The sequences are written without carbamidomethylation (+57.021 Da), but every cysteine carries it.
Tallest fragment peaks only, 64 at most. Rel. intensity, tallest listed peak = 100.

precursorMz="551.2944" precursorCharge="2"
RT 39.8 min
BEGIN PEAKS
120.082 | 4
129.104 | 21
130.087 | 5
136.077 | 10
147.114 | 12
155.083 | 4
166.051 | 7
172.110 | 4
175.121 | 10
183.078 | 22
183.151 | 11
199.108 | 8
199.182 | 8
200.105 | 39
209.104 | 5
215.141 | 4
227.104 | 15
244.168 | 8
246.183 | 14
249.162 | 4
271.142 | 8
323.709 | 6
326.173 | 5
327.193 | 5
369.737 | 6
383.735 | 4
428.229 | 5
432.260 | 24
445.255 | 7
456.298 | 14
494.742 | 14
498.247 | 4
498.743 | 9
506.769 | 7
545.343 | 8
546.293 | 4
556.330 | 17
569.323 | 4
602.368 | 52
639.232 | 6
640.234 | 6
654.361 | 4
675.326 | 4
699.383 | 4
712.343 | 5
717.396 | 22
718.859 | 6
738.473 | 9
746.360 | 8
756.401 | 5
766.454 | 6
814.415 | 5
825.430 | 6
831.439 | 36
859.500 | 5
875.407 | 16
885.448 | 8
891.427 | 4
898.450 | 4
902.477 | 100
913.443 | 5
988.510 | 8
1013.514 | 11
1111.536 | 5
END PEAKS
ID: AQANDGLGSLR
Est. probability: 90%
Modified residues: none
Chemical formula: C44H76N16O17
Calculated monoisotopic mass: 1100.5574 Da
Precursor mass error: +15.2 ppm
Intensity explained: 50%
Cleavages seen: 7 of 10
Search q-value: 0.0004
Observed mass: 1100.574 Da
Residues the ladder does not order: A1-Q2, G8-L10
Fragment ions: 172.110 is a2+, 175.121 is y1+, 183.078 is b2-NH3+, 200.105 is b2+, 271.142 is b3+, 432.260 is y4+, 506.769 is y10-H2O++, 545.343 is y5+, 602.368 is y6+, 699.383 is y7-H2O+, 717.396 is y7+, 814.415 is y8-NH3+, 831.439 is y8+, 885.448 is y9-NH3+, 902.477 is y9+, 1013.514 is y10-NH3+

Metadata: The proteins were cleaved with trypsin. Instrument and fragmentation method: Orbitrap Fusion Lumos, HCD.